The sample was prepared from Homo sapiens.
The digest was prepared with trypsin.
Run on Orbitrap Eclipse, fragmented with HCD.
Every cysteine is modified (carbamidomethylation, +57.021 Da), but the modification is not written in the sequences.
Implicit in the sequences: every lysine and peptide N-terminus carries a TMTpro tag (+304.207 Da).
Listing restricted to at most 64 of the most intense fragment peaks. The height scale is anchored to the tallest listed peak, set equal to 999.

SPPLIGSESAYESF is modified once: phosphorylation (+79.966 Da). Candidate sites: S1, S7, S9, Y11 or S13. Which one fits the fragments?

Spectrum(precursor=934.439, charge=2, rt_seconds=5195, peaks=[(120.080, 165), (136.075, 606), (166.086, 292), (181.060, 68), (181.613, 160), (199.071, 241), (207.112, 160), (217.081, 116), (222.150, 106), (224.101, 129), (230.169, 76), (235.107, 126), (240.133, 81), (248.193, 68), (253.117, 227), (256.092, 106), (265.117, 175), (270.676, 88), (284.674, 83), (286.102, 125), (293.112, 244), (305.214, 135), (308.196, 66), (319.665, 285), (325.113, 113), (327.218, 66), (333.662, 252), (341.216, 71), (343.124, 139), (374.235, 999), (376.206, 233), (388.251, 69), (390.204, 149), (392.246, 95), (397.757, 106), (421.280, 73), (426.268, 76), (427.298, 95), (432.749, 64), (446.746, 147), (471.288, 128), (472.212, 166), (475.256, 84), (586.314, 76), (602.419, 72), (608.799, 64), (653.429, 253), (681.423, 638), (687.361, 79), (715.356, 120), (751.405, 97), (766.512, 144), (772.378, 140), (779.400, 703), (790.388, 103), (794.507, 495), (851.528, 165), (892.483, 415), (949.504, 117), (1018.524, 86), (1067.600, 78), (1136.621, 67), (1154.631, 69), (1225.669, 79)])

So it is S1: S[Phospho]PPLIGSESAYESF. Looking at b1 at 472.212, b4 at 779.400 and b5 at 892.483, the match is with S1, not with S7. ion(s): b1 at 472.212, b4 at 779.400 and b5 at 892.483 | fits: S1 | does not fit: S9. b1 at 472.212, b4 at 779.400 and b5 at 892.483 will fit S1 but will not fit Y11.

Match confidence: 0.99
Ion assignments: 779.400 b4, 681.423 b4-98, 136.075 imm(Y), 794.507 b5-98, 892.483 b5, 166.086 y1, 293.112 int. YE, 199.071 int. SE-18, 253.117 y2, 265.117 int. YE-28, 472.212 b1, 120.080 imm(F), 851.528 b6-98, 305.214 tag ion, 471.288 b2-98, 235.107 y2-18, 949.504 b6, 217.081 int. SE, 751.405 a4, 1018.524 b7-18, 1225.669 b10-98, 1067.600 b8-98, 421.280 int. PPLI, 1154.631 b9-98, 308.196 int. PPL